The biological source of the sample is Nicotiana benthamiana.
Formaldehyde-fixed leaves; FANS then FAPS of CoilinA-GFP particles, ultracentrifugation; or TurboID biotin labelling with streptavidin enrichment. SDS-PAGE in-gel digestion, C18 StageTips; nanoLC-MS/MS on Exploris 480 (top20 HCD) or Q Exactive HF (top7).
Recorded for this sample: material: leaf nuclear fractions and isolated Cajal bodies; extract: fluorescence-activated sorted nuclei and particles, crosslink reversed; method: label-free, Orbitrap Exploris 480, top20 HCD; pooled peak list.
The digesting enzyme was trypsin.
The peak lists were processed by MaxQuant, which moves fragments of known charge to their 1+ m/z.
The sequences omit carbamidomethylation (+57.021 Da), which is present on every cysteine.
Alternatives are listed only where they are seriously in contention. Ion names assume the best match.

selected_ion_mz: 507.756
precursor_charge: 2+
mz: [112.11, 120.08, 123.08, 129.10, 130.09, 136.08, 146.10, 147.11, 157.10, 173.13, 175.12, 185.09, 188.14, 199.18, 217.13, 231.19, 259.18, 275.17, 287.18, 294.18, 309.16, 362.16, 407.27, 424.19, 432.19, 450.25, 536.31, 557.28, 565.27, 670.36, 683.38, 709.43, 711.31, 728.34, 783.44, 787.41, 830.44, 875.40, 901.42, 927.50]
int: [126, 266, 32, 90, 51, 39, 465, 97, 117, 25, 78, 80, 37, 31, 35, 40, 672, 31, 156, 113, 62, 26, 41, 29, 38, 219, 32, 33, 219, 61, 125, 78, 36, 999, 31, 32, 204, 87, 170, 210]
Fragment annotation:
728.34: y5
259.18: a2
120.08: immonium F
565.27: b4
287.18: b2
112.11: a1
875.40: y6
175.12: y1
136.08: immonium Y
711.31: y5-NH3
Candidates, best first: {"(+26.02)-IFYDFQR": "leaning, 75%", "another sequence or form": "doubtful, 25%"}
Measured neutral mass: 1013.497 Da